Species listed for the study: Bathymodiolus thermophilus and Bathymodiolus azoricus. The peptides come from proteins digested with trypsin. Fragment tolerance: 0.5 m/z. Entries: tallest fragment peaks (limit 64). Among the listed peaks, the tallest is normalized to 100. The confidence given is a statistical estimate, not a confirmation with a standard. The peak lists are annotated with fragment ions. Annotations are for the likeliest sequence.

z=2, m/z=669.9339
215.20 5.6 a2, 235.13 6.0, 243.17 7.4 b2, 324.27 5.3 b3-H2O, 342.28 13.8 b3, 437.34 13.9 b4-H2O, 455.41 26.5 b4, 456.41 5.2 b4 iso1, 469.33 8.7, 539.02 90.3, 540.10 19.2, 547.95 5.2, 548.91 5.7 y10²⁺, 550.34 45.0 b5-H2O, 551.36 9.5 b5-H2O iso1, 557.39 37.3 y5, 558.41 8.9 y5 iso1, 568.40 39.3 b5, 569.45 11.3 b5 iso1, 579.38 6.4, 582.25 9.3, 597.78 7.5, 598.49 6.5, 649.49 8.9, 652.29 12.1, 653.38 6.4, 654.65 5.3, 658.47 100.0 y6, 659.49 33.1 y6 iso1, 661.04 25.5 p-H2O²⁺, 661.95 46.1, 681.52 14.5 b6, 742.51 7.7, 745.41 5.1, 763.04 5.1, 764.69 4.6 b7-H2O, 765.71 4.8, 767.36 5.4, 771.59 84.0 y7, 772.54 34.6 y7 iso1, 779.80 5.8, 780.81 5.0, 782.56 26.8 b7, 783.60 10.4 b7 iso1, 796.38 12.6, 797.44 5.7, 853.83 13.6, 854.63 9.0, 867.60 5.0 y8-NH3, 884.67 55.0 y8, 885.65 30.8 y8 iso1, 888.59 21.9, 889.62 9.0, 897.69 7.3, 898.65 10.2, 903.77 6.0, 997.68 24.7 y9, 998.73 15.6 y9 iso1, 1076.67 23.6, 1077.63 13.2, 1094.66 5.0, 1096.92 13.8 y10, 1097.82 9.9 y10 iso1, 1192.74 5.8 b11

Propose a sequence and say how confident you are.
EIVILITPTIVK - 99%